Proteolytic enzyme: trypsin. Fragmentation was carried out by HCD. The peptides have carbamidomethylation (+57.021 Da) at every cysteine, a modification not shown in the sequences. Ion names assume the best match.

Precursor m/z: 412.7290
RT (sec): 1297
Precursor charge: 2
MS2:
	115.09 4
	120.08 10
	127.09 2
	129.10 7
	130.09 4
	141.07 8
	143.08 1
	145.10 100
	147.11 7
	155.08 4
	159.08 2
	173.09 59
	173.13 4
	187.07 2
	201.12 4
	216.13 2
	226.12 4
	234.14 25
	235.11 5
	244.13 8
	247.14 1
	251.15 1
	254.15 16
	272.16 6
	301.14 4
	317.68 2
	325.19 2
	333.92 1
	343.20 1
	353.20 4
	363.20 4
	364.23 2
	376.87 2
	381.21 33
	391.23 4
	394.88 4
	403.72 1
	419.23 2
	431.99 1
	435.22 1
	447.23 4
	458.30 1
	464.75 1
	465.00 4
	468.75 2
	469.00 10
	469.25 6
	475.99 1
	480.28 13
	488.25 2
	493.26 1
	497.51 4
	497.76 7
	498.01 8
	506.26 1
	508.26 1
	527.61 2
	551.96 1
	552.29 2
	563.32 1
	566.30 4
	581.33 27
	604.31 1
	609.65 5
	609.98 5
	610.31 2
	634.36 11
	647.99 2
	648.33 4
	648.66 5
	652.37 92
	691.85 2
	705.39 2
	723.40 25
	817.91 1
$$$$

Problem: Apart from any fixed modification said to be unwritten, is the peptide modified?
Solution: None.

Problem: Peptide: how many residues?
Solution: Its length is 8 residues.

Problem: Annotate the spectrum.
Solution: 147.11 = y1+ +K, 234.14 = y2+ +S, 381.21 = y3+ +F, 480.28 = y4+ +V, 581.33 = y5+ +T, 652.37 = y6+ +A, 723.40 = y7+ +A, 173.09 = b2+ +TA, 244.13 = b3+ +A, 129.10 = y1-H2O+, 130.09 = y1-NH3+, 363.20 = y3-H2O+, 563.32 = y5-H2O+, 634.36 = y6-H2O+, 317.68 = y6-H2O++, 705.39 = y7-H2O+, 353.20 = y7-H2O++, 155.08 = b2-H2O+, 226.12 = b3-H2O+, 145.10 = a2+, 216.13 = a3+, 403.72 = precursor-H2O++, 115.09 = int. AA-CO, 143.08 = int. AA, 173.13 = int. TV-CO, 201.12 = int. TV, 235.11 = int. FS, 247.14 = int. VF, 254.15 = int. ATV-H2O, 272.16 = int. ATV, 343.20 = int. AATV, 419.23 = int. ATVF, 435.22 = int. TVFS, 120.08 = immonium F

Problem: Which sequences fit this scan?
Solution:
1) TAATVFSK (99%)